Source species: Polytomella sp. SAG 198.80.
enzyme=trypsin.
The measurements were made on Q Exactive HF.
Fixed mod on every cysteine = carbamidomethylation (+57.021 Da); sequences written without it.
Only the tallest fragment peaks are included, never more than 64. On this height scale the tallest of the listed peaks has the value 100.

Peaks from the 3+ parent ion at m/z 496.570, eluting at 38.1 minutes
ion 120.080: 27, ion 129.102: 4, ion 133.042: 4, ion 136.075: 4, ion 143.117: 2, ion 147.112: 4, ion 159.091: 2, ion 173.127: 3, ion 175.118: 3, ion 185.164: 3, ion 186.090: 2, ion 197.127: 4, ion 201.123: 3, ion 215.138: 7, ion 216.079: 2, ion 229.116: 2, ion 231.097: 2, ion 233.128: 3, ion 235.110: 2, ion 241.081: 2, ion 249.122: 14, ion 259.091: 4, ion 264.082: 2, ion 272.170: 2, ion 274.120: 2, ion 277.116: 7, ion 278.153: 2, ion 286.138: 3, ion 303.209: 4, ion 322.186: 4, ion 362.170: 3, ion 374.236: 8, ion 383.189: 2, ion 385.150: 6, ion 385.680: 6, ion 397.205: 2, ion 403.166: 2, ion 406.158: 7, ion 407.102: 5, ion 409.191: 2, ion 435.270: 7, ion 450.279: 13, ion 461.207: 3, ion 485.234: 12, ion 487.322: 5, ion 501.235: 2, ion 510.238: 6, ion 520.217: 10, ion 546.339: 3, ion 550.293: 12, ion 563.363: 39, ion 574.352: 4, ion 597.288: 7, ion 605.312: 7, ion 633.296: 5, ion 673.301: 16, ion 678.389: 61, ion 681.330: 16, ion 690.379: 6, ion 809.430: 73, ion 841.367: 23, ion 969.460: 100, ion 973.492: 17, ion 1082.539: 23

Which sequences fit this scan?
FEELCMDLFRK
Confidence in the match: 99%

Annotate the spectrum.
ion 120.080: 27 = imm F, ion 129.102: 4 = y1-H2O, ion 133.042: 4 = imm C(cam), ion 136.075: 4 = unassigned, ion 143.117: 2 = unassigned, ion 147.112: 4 = y1, ion 159.091: 2 = unassigned, ion 173.127: 3 = unassigned, ion 175.118: 3 = unassigned, ion 185.164: 3 = unassigned, ion 186.090: 2 = unassigned, ion 197.127: 4 = unassigned, ion 201.123: 3 = internal DL-CO, ion 215.138: 7 = unassigned, ion 216.079: 2 = unassigned, ion 229.116: 2 = internal DL, ion 231.097: 2 = internal EE-CO, ion 233.128: 3 = unassigned, ion 235.110: 2 = unassigned, ion 241.081: 2 = internal EE-H2O, ion 249.122: 14 = a2, ion 259.091: 4 = internal EE, ion 264.082: 2 = unassigned, ion 272.170: 2 = unassigned, ion 274.120: 2 = internal LC, ion 277.116: 7 = b2, ion 278.153: 2 = unassigned, ion 286.138: 3 = unassigned, ion 303.209: 4 = y2, ion 322.186: 4 = unassigned, ion 362.170: 3 = unassigned, ion 374.236: 8 = unassigned, ion 383.189: 2 = unassigned, ion 385.150: 6 = unassigned, ion 385.680: 6 = unassigned, ion 397.205: 2 = unassigned, ion 403.166: 2 = unassigned, ion 406.158: 7 = b3, ion 407.102: 5 = internal CMD, ion 409.191: 2 = unassigned, ion 435.270: 7 = unassigned, ion 450.279: 13 = y3, ion 461.207: 3 = unassigned, ion 485.234: 12 = y7^2, ion 487.322: 5 = unassigned, ion 501.235: 2 = b4-H2O, ion 510.238: 6 = unassigned, ion 520.217: 10 = unassigned, ion 546.339: 3 = y4-NH3, ion 550.293: 12 = unassigned, ion 563.363: 39 = y4, ion 574.352: 4 = unassigned, ion 597.288: 7 = y9-H2O^2, ion 605.312: 7 = unassigned, ion 633.296: 5 = unassigned, ion 673.301: 16 = unassigned, ion 678.389: 61 = y5, ion 681.330: 16 = unassigned, ion 690.379: 6 = unassigned, ion 809.430: 73 = y6, ion 841.367: 23 = unassigned, ion 969.460: 100 = y7, ion 973.492: 17 = unassigned, ion 1082.539: 23 = y8

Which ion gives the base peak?
The peak at m/z 969.460 is y7: the last 7 residues (CMDLFRK), charge 1+.

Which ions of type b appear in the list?
b2 and b3.

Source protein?
Heat shock protein 70 (PPAR00522_LOCUS358, A0A7S0UIQ1, Polytomella parva), residues 311 to 321; the same sequence is also encoded elsewhere (other genes: 2).